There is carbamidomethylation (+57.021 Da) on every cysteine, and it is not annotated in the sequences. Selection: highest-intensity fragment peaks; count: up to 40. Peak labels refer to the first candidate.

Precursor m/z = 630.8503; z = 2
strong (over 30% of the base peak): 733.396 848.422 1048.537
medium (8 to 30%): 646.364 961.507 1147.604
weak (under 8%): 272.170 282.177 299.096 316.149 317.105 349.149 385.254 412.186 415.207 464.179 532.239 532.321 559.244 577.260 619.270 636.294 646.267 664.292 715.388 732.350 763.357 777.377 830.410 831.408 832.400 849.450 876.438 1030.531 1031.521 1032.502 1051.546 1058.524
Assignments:
| m/z | ion |
|---|---|
| 1048.537 | y9 |
| 848.422 | y7 |
| 733.396 | y6 |
| 961.507 | y8 |
| 1147.604 | y10 |
| 646.364 | y5 |
| 532.321 | y4 |
| 272.170 | y2 |
| 385.254 | y3 |
| 1030.531 | y9-18 |
| 464.179 | internal DSNF |
| 317.105 | internal DSN |
| 349.149 | internal SNF |
| 715.388 | y6-18 |
| 876.438 | b8 |
| 830.410 | y7-18 |
| 282.177 | b3-18 |
| 316.149 | internal SLD |
| 299.096 | internal DSN-18 |
Top hit: IVSLDSNFLPR (99%)
PTMs: none | Monoisotopic mass: 1259.6874 Da | Error: -1.1 ppm | Share of listed intensity explained: 88% | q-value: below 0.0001 | Residues the ladder does not order: P10-R11

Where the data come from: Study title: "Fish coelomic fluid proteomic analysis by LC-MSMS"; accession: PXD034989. Protein cleavage by trypsin. Instrument = timsTOF Pro.